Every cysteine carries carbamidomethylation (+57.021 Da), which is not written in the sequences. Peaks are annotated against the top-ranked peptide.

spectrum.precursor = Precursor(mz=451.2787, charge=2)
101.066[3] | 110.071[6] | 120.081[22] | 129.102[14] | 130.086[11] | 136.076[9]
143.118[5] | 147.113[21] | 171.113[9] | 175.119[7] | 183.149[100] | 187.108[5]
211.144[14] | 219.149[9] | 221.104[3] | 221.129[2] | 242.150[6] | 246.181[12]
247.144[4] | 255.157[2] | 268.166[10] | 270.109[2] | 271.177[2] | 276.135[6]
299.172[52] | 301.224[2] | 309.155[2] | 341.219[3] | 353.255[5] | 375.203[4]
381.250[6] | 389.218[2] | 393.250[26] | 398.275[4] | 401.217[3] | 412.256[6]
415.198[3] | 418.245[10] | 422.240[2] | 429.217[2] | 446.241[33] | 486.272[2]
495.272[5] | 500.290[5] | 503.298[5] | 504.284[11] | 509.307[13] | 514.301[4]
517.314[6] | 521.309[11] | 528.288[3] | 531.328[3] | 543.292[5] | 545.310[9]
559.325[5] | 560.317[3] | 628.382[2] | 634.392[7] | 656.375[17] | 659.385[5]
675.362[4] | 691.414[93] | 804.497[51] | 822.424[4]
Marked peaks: 120.08 F immonium, 129.10 y(1)-H2O, 130.09 y(1)-NH3, 143.12 int. IG-CO, 147.11 y(1), 171.11 int. IG, 183.15 a(2), 211.14 b(2), 219.15 int. FV-CO, 242.15 int. LQ, 246.18 y(2), 247.14 int. FV, 268.17 b(3), 276.14 int. QF, 299.17 int. GLQ, 353.26 a(4), 375.20 int. QFV, 381.25 b(4), 389.22 int. LQF, 393.25 y(3), 412.26 int. IGLQ, 446.24 int. GLQF, 503.30 y(4)-H2O, 504.28 y(4)-NH3, 509.31 b(5), 521.31 y(4), 628.38 a(6), 634.39 y(5), 656.38 b(6), 691.41 y(6), 804.50 y(7)
Peptide call: PIGLQFVK
Conf.: 0.99
Mods: none; Formula: C44H72N10O10; Error: -0.5 ppm; Cleavages seen: 7 of 7; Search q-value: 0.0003; Protein: Thioredoxin domain-containing protein (g.24038, A0A1B6GKS1); Position in protein: 226-233; Observed mass: 900.543 Da; Residues whose order the peaks leave open: none

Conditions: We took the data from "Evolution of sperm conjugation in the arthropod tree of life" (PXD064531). The study traces how sperm conjugation evolved across arthropods and uses comparative proteomics of spermatostyles (sperm conjugate structures) from true bugs to test for molecular convergence with beetles. Spermatostyles pooled from several males were prepared in two replicate samples per species, each split into four gel slices. Sample conditions: organism: Cuerna striata; material: spermatostyles (pooled from several males); extract: SDS-PAGE gel slice, in-gel tryptic digest; fraction: gel slice 4. Protease for the digest: trypsin. The spectra were recorded on Orbitrap Fusion Lumos.